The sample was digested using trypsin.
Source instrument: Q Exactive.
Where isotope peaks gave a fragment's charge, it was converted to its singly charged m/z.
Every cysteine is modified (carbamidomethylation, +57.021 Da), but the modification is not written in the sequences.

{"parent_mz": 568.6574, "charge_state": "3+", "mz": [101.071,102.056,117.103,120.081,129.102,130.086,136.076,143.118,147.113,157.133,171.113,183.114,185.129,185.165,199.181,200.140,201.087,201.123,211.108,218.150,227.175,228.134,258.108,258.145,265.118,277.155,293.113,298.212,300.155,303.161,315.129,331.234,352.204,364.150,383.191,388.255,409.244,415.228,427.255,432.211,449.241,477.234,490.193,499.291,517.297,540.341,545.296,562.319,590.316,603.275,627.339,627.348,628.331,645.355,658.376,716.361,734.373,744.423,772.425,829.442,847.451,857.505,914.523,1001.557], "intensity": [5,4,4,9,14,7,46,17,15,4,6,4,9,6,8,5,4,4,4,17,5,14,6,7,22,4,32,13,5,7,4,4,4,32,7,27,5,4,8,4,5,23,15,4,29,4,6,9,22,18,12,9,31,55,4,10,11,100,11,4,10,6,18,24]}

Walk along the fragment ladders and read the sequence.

Precursor m/z = 568.6574, charge = 3+, neutral mass = 1702.950 Da.

y fragments, read from the C-terminus, starting with one water and one proton (19.018):
y1 147.113: +128.095 = K
y2 218.150: +71.037 = A
y3 331.234: +113.084 = L/I
y4 388.255: +57.021 = G
y5 517.297: +129.042 = E
y6 645.355: +128.058 = Q
y7 744.423: +99.068 = V
y8 857.505: +113.082 = L/I
y9 914.523: +57.018 = G
y10 1001.557: +87.034 = S
From the final y ion to the full peptide (MH+): 702.40 = unidentified residues

b ions read from the N-terminal end; the starting point is a proton (1.007):
b2 293.113: +292.106 = tentatively E + Y, order unknown
b3 364.150: +71.037 = A
b4 477.234: +113.084 = L/I
b5 590.316: +113.082 = L/I
b 847.451: +257.135 = tentatively A + W, or E + K, or R + T, order unknown

Given the precursor mass, the b ion at 590.316 and the y ion at 1001.557 break bonds that are 113.09 apart: L/I

Together the steps give [292.106]ALLLSGLVQEGLAK, with each open stretch written as its mass. Any L could be I.

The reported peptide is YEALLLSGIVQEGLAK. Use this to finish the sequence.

- YE: calculated 292.106, observed 292.106
The peptide's calculated mass is 1702.951 Da.

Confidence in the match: 99%
Fragment assignments:
mz,ion
147.11,y1
218.15,y2
331.23,y3
388.26,y4
517.30,y5
645.36,y6
744.42,y7
857.51,y8
914.52,y9
1001.56,y10
293.11,b2
364.15,b3
477.23,b4
590.32,b5
847.45,b8
129.10,y1-H2O
130.09,y1-NH3
200.14,y2-H2O
201.12,y2-NH3
499.29,y5-H2O
627.35,y6-H2O
628.33,y6-NH3
772.43,b7-H2O
829.44,b8-H2O
265.12,a2
449.24,a4
562.32,a5
143.12,GI-CO internal
157.13,AL-CO internal
171.11,GI internal
185.13,AL internal
199.18,LL-CO internal
201.09,EA internal
227.18,LL internal
228.13,VQ internal
258.11,QE internal
258.15,LSG internal
298.21,ALL internal
300.16,EGL internal
315.13,QEG internal
427.26,EALL internal
101.07,immonium Q
102.06,immonium E
136.08,immonium Y